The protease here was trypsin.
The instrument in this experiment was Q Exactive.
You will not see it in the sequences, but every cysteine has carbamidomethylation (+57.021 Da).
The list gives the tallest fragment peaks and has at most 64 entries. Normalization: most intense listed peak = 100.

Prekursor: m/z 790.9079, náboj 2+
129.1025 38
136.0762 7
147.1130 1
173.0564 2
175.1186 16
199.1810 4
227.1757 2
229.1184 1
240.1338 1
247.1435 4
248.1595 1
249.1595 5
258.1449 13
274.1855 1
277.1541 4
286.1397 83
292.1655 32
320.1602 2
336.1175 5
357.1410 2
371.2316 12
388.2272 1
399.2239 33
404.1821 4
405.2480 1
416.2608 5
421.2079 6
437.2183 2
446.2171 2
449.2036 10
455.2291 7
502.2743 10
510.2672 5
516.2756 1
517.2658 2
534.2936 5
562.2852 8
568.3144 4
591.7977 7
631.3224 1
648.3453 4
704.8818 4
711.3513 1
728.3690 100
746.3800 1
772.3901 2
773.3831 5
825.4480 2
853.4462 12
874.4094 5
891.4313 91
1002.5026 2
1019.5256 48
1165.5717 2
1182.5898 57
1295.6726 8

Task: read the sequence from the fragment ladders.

The precursor's neutral mass is 1579.801 Da, given m/z 790.9079 and charge 2+.

y ions in order from the C-terminus, measured from water plus a proton (19.018):
y1 175.1186: +156.1008 = R
y2 274.1855: +99.0669 = V
y3 388.2272: +114.0417 = N
y4 502.2743: +114.0471 = N
y6 728.3690: +226.0947 = possibly E + P (order not shown)
y7 891.4313: +163.0623 = Y
y8 1019.5256: +128.0943 = K
y9 1182.5898: +163.0642 = Y
y10 1295.6726: +113.0828 = L/I
What remains between the final y ion and the whole peptide (MH+)? 285.14 = possibly E + R, or V + W (order not shown)

The b series is read from the N-terminus and starts from a proton (1.007):
b2 173.0564: +172.0491 = possibly D + G (order not shown)
b3 286.1397: +113.0833 = L/I
b4 399.2239: +113.0842 = L/I
b5 562.2852: +163.0613 = Y
b7 853.4462: +291.1610 = possibly K + Y (order not shown)

These singly charged ions give only part of the sequence: <172.0491>LLYKY<226.0947>NNVR. Each L may be isoleucine.

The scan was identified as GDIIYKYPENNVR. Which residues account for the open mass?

GD weighs 172.048, for the gap of 172.0491.
PE weighs 226.095, for the gap of 226.0947.
Peptide mass: 1579.799 Da (calculated).

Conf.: 99%
Annotation: 136.08 imm. Y, 173.06 b2, 175.12 y1, 199.18 II-CO internal, 227.18 II internal, 229.12 DI internal, 249.16 IY-CO internal, 258.14 a3, 274.19 y2, 277.15 IY internal, 286.14 b3, 292.17 YK internal, 371.23 a4, 388.23 y3, 399.22 b4, 405.25 IYK internal, 437.22 y7-H2O++, 446.22 y7++, 455.23 YKY internal, 502.27 y4, 510.27 y8++, 534.29 a5, 562.29 b5, 568.31 IYKY internal, 591.80 y9++, 648.35 y10++, 704.88 y11++, 728.37 y6, 825.45 a7, 853.45 b7, 874.41 y7-NH3, 891.43 y7, 1002.50 y8-NH3, 1019.53 y8, 1165.57 y9-NH3, 1182.59 y9, 1295.67 y10